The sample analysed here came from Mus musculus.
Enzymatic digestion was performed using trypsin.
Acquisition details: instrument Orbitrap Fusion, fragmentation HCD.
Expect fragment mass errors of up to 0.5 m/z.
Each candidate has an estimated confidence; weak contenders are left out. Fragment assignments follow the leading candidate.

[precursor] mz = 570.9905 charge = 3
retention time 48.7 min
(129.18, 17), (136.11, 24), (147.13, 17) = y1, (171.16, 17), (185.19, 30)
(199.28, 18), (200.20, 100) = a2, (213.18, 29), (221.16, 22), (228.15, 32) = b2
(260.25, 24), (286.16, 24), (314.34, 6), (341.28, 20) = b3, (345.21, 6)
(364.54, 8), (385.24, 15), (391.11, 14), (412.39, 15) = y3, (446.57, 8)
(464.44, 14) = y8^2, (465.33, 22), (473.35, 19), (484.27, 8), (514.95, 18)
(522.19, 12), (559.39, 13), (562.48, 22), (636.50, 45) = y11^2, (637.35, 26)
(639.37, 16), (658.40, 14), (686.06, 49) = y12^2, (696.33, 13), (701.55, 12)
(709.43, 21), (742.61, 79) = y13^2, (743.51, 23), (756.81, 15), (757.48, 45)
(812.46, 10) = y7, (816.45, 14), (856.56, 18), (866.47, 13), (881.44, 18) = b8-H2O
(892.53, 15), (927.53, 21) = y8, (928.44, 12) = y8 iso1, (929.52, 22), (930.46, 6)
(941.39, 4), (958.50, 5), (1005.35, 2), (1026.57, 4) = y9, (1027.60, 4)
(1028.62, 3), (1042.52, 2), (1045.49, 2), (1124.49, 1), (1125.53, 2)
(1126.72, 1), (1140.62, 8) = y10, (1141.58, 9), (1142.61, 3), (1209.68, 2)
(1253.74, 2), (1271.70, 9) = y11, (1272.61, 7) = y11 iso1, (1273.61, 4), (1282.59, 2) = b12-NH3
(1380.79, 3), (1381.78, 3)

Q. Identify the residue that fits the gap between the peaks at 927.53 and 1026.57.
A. They sit 99.04 apart, and that matches valine (V) (residue mass 99.07).

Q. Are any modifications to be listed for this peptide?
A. No, none to report.

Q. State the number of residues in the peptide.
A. It contains 15 residues.

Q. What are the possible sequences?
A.
1. NIIVMNVDSLSIHKK (0.99)

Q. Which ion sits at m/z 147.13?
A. m/z 147.13 is y1: the last residue (K), charge 1+.

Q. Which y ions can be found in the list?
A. y1, y3, y7, y8, y9, y10, y11, y12 and y13.

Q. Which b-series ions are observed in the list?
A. b2 and b3.